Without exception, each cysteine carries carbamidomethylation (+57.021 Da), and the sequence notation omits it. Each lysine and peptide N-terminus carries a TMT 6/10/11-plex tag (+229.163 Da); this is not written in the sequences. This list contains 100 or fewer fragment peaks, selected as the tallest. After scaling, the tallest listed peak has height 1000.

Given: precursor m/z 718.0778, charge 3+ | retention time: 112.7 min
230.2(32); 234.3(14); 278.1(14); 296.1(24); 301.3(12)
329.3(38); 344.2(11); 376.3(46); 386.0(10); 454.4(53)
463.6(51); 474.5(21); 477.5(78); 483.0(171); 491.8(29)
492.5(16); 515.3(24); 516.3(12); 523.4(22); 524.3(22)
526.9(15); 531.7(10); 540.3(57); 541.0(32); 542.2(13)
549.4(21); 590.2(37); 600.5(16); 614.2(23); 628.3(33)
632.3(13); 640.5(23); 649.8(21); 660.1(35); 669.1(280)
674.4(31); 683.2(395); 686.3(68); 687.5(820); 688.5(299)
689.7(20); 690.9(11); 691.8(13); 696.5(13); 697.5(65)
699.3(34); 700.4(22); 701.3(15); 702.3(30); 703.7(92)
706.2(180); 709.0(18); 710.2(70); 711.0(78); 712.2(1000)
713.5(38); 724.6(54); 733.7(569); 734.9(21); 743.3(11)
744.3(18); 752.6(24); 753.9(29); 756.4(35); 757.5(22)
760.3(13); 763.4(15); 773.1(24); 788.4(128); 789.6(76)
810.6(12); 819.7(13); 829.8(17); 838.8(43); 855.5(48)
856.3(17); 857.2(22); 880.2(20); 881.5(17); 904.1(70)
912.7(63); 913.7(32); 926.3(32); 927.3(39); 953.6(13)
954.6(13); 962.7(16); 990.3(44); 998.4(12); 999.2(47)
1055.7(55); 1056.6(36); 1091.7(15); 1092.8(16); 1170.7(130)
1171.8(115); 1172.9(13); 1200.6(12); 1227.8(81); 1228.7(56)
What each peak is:
y1+ +K	376.3
y2+ +T	477.5
y4+ +PL	687.5
y5+ +T	788.4
y8++ +DGH	549.4
y15++	912.7
b1+ +V	329.3
b2+ +W	515.3
b5+ +LAG	756.4
b6+ +V	855.5
b8+ +AE	1055.7
b9+ +D	1170.7
b10+ +G	1227.8
b11++ +H	683.2
b12++ +T	733.7
y7-H2O++	483.0
p-H2O+++	712.2
y4+ isotope	688.5
b5+ isotope	757.5
y5+ isotope	789.6
b6+ isotope	856.3
b8+ isotope	1056.6
b9+ isotope	1171.8
b10+ isotope	1228.7
Likeliest peptide: VWLAGVAEDGHTPLTK, 0.99
Mods: only the fixed ones; Elemental formula: C93[13C]8H160N22[15N]2O27; Monoisotopic mass: 2151.2094 Da; Mass error: +1.0 ppm; Backbone bonds with an ion: 11 of 15; Organism: Paratrimastix pyriformis; Neutral mass: 2151.212 Da

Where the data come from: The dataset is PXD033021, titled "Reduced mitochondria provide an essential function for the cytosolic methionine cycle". Sample species: Paratrimastix pyriformis. Conditions of this sample: material: cells; tmt channels: differential centrifugation subcellular fractions (LOPIT). Digestion: trypsin. The peptide ions were fragmented by CID; the mass spectrometer was Orbitrap Fusion. Low-resolution MS/MS; allow 0.5 m/z on fragment masses.